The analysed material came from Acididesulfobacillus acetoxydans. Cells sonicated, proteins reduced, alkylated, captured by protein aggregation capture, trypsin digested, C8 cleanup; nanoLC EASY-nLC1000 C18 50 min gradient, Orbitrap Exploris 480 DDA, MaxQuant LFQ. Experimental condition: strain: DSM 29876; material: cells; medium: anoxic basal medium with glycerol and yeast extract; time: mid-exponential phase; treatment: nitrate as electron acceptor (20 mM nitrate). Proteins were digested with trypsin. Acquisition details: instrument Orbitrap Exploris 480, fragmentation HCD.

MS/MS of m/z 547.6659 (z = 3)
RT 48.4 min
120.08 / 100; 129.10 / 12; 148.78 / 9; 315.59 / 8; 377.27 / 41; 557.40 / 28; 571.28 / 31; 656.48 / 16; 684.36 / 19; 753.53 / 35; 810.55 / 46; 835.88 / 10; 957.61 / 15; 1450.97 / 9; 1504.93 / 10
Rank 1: IAQEEIFGPVLALIK, probability 0.90
Modified residues: none; Chemical formula: C78H129N17O21; Bonds covered: 6 of 14; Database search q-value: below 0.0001; Precursor neutral mass: 1639.976 Da; Stretches of unproven order: I1-E5, L11-K15
Interpreted peaks: y5 at 557.40 | y6 at 656.48 | y7 at 753.53 | y7²⁺ at 377.27 | y8 at 810.55 | y9 at 957.61 | b5 at 571.28 | b6 at 684.36 | y1-H2O at 129.10 | immonium F at 120.08